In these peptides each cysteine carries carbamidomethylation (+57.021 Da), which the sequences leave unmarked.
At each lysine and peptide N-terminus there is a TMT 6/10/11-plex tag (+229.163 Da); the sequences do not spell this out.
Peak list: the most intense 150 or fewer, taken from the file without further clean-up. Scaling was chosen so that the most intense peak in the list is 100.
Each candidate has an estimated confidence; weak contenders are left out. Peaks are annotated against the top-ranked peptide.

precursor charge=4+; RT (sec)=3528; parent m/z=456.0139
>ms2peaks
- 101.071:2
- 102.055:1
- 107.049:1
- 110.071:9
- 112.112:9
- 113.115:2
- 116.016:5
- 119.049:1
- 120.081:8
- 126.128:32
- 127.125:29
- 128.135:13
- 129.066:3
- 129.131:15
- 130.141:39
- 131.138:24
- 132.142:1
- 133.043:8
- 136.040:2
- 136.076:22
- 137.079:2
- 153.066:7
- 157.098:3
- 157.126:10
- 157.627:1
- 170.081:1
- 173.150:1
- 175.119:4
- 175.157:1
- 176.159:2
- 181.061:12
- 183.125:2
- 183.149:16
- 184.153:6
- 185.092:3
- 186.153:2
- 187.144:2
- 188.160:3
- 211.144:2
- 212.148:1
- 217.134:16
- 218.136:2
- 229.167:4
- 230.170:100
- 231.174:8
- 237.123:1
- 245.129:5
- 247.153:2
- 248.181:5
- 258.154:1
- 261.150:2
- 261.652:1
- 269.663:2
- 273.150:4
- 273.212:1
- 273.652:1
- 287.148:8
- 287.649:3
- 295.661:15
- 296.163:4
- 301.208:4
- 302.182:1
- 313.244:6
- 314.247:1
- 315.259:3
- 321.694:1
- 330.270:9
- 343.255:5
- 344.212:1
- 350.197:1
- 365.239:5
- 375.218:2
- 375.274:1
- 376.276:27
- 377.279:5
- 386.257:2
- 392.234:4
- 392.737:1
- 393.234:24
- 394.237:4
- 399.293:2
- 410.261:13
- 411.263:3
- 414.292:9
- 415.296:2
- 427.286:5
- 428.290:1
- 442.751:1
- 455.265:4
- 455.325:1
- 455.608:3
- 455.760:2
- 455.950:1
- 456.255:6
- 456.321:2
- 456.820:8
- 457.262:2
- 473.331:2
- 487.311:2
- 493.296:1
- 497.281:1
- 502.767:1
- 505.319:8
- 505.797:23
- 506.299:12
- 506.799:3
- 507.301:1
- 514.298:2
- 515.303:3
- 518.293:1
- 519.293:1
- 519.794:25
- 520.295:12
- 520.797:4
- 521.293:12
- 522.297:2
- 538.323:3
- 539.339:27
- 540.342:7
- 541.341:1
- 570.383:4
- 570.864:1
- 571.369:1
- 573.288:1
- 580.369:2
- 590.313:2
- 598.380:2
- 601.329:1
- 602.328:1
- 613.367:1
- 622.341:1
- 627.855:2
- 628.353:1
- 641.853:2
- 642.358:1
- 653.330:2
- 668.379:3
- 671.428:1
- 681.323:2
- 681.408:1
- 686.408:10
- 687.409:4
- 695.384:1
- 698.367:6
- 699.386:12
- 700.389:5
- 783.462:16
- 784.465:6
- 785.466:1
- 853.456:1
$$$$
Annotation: 101.071: Q immonium, 120.081: F immonium, 126.128: tag reporter, 127.125: tag reporter, 128.135: tag reporter, 129.131: tag reporter, 130.141: tag reporter, 131.138: tag reporter, 132.142: tag reporter isotope, 133.043: C(cam) immonium, 136.076: Y immonium, 137.079: Y immonium isotope, 230.170: whole tag, 231.174: whole tag isotope, 365.239: a1, 376.276: y1, 377.279: y1 isotope, 392.234: y4²⁺, 392.737: y4²⁺ isotope, 393.234: b1, 394.237: b1 isotope, 493.296: a2, 519.794: b4²⁺, 520.295: b4²⁺ isotope, 520.797: b4²⁺ 2nd isotope, 539.339: y2, 540.342: y2 isotope, 541.341: y2 2nd isotope, 570.864: y5²⁺, 571.369: y5²⁺ isotope, 641.853: b6²⁺, 642.358: b6²⁺ isotope, 653.330: a3, 681.323: b3, 686.408: y3, 687.409: y3 isotope, 783.462: y4, 784.465: y4 isotope, 785.466: y4 2nd isotope
Best match: YQCKPFYK (0.99)
Molecular formula: C78[13C]12H136N15[15N]3O19S; Calculated monoisotopic mass: 1820.0263 Da; Precursor mass error: +0.1 ppm; Matched intensity: 55%; Bonds covered: 6 of 7; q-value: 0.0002; Precursor neutral mass: 1820.026 Da; Residues the ladder does not order: Q2-C3

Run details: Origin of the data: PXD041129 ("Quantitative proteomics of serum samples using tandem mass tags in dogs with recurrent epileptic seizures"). Species of origin: Canis lupus. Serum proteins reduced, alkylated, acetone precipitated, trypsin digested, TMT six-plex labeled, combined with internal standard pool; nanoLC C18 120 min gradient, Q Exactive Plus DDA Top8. Sample details: material: serum. The peptides come from proteins digested with trypsin.